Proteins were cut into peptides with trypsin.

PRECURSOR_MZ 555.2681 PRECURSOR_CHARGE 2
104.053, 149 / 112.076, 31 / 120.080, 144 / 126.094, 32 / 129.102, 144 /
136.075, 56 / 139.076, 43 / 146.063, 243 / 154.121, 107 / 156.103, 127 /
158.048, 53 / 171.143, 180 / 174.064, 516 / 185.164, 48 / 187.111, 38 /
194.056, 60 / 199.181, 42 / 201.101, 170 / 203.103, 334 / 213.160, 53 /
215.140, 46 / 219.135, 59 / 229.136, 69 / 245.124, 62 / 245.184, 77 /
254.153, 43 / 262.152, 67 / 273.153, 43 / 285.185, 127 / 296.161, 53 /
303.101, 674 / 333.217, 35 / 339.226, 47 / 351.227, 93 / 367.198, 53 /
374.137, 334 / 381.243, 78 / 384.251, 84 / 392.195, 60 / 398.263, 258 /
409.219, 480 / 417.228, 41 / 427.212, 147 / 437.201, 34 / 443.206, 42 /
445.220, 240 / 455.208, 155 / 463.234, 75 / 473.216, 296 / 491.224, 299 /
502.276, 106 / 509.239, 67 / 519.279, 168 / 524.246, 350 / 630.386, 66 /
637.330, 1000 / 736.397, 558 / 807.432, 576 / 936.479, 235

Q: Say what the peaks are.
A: 104.053 -> immonium M, 120.080 -> immonium F, 146.063 -> a1, 185.164 -> int(VL-CO), 213.160 -> int(VL), 245.124 -> y2-NH3, 262.152 -> y2, 303.101 -> b2, 374.137 -> b3, 392.195 -> y3-NH3, 409.219 -> y3, 524.246 -> y4, 637.330 -> y5, 736.397 -> y6, 807.432 -> y7, 936.479 -> y8

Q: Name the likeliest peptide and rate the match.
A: (ac)-MEAVLDFSR
Confidence: high

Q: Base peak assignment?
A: Ion y5 is the peak at m/z 637.330: the last 5 residues (LDFSR), charge 1+.

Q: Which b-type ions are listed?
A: b2 and b3.